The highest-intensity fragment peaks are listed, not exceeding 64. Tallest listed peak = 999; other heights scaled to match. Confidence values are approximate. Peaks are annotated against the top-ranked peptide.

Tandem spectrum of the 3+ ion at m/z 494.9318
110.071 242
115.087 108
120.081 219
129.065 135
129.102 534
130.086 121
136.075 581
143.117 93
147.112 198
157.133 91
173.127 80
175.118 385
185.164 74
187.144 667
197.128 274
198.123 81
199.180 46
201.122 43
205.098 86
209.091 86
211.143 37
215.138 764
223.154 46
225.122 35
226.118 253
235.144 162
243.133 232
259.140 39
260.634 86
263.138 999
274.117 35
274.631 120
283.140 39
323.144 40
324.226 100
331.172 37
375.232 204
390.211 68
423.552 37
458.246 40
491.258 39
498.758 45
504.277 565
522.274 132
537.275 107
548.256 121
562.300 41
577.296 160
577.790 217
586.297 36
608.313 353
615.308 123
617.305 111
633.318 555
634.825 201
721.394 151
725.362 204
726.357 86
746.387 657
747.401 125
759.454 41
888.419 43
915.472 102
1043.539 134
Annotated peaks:
y1 175.12
y3 390.21
y4 537.28
y5 608.31
y6 721.39
y8 915.47
y8++ 458.25
y10 1043.54
y10++ 522.27
y11++ 586.30
y12++ 634.83
y12+++ 423.55
b2 215.14
y4-NH3++ 260.63
y11-H2O++ 577.30
y11-NH3++ 577.79
b2-H2O 197.13
a2 187.14
int PQG 283.14
int GAGH 323.14
int PQGAGH 548.26
H immonium 110.07
F immonium 120.08
Top candidate: TLPQGAGHLAFSQR (prob. 99%)
Formula: C65H103N21O19; Precursor mass error: -0.2 ppm; Explained intensity: 39%; Bond coverage: 9 of 13; From protein: WD repeat-containing protein 46 (Wdr46, Q9Z0H1); Location: 398-411; Organism: Mus musculus; Measured neutral mass: 1481.774 Da; Stretches of unproven order: T1-L2, G5-A6, G7-H8, S12-Q13

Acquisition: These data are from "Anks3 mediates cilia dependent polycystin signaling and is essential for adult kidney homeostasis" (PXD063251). The sample is from Mus musculus. Sample details: strain: Pkd1 flox/flox; Pax8rtTA; TetOCre; material: primary kidney cell culture; extract: anti-Anks3 immunoprecipitate, 75 kDa gel band. Digest: trypsin. Mass spectrometer used: Q Exactive Plus.